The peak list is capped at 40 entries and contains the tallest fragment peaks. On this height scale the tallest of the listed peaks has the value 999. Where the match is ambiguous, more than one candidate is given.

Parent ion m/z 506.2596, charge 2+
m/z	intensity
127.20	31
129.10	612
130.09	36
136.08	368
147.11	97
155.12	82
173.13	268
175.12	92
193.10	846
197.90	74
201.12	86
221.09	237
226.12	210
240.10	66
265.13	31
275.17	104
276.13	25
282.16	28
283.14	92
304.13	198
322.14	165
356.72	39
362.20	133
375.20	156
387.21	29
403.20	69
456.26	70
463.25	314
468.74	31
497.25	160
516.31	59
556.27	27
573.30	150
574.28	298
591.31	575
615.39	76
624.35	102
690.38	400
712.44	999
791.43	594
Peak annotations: y1-H2O (129.10), y1-NH3 (130.09), immonium Y (136.08), y1 (147.11), a2 (193.10), y2-NH3 (201.12), b2 (221.09), y3 (275.17), b3-H2O (304.13), b3 (322.14), y4 (362.20), y8-H2O^2+ (387.21), b4-H2O (403.20), y5 (463.25), y9-H2O^2+ (468.74), precursor-H2O^2+ (497.25), y6-H2O (573.30), y6-NH3 (574.28), y6 (591.31), y7 (690.38), y8 (791.43)
Leading candidate: GYTVQTSGAK [99%]
Molecular formula: C43H70N12O16 | Calculated monoisotopic mass: 1010.5033 Da | Matched intensity: 69% | Cleavages seen: 7 of 9 | Specificity: one end was not made by the enzyme

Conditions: The sample was digested using trypsin. Fragmentation was done with HCD.